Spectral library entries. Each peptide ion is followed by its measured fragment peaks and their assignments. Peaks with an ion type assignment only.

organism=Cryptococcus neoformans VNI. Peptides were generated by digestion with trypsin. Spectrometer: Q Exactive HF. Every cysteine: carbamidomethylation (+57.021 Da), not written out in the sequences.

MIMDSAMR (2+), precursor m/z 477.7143
	[823.38]=0.034 (y7)
	[710.30]=0.384 (y6)
	[579.26]=0.143 (y5)
	[464.23]=0.138 (y4)
	[377.20]=0.022 (y3)
	[306.16]=0.012 (y2)
	[245.13]=0.313 (b2)
	[217.14]=1.000 (a2)
	[175.12]=0.057 (y1)
	[159.08]=0.016 (internal SA)
	[104.05]=0.260 (Imm-M)
	[88.04]=0.015 (Imm-D)
	[86.10]=0.431 (Imm-L/I)
	[60.05]=0.030 (Imm-S)
Posterior probability: 0.99

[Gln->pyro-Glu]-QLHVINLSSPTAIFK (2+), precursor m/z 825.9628
	[850.46]=0.059 (y8)
	[688.38]=0.109 (b6)
	[574.33]=0.398 (b5)
	[461.25]=0.871 (b4)
	[433.26]=0.269 (a4)
	[407.27]=0.108 (y3)
	[362.18]=0.698 (b3)
	[334.19]=0.083 (a3)
	[294.18]=0.315 (y2)
	[201.12]=0.083 (internal LS)
	[147.11]=0.237 (y1)
	[129.10]=0.191 (y1-H2O)
	[120.08]=0.229 (Imm-F)
	[110.07]=0.066 (Imm-H)
	[101.07]=0.087 (Imm-Q)
	[86.10]=1.000 (Imm-L/I)
	[84.08]=0.074 (Imm-K-NH3)
	[84.04]=0.099 (a1)
	[74.06]=0.093 (Imm-T)
	[72.08]=0.426 (Imm-V)
	[70.07]=0.156 (Imm-P)
Posterior probability: 0.99